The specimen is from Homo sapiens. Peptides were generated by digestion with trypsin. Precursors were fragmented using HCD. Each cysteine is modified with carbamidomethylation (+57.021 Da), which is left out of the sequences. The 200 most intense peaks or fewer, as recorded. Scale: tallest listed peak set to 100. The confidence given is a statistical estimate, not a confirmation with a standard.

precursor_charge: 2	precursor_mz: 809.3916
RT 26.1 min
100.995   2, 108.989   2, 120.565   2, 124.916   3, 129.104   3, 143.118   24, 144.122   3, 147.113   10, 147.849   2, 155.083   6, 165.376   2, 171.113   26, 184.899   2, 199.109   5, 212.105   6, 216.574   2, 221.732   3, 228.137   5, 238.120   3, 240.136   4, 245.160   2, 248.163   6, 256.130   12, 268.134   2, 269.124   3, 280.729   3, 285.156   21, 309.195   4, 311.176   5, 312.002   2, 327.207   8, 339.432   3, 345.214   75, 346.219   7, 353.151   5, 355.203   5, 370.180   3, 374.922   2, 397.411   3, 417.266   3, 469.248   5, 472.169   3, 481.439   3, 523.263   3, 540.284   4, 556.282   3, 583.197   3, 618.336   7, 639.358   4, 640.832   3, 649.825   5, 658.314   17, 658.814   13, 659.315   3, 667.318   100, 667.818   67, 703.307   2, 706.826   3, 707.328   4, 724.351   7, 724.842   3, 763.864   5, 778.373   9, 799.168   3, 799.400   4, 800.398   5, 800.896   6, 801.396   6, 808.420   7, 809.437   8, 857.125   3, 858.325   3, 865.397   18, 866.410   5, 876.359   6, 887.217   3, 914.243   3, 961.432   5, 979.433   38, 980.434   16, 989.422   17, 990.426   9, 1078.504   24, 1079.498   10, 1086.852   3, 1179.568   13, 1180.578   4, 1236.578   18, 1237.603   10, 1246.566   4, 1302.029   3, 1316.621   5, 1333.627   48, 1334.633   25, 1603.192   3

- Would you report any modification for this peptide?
  Nope.

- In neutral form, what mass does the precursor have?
  Applying (m/z − 1.00728) × 2 yields 1616.769 Da.

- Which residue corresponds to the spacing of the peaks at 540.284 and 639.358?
  Taking the difference yields 99.074, in agreement with valine (V), residue mass 99.068.

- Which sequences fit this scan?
  GLNPGTVNSCCIPTK
Conf.: firm, 99%

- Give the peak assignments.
  y1-H2O (129.104) | a2 (143.118) | a2 13C (144.122) | y1 (147.113) | PG internal (155.083) | b2 (171.113) | PT internal (199.109) | NP internal (212.105) | LN internal (228.137) | PGT-H2O internal (238.120) | y2 (248.163) | PGT internal (256.130) | b3-NH3 (268.134) | NPG internal (269.124) | b3 (285.156) | y3-H2O (327.207) | y3 (345.214) | y3 13C (346.219) | b6-NH3 (523.263) | b6 (540.284) | y5 (618.336) | b7 (639.358) | y12-H2O²⁺ (658.314) | y12-H2O²⁺ 13C (658.814) | y12-H2O²⁺ 13C2 (659.315) | y12²⁺ (667.318) | y12²⁺ 13C (667.818) | y13²⁺ (724.351) | y6 (778.373) | precursor-H2O²⁺ (800.398) | precursor-NH3²⁺ (800.896) | precursor-NH3²⁺ 13C (801.396) | y7 (865.397) | y8-H2O (961.432) | y8 (979.433) | y8 13C (980.434) | y9 (1078.504) | y10 (1179.568) | y10 13C (1180.578) | y11 (1236.578) | y12-NH3 (1316.621) | y12 (1333.627) | y12 13C (1334.633)

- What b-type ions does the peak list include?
  b2, b3, b6 and b7.

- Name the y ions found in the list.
  y1, y2, y3, y5, y6, y7, y8, y9, y10, y11, y12 and y13.

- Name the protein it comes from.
  Inhibin beta B chain (INHBB, P09529), residues 362 to 376.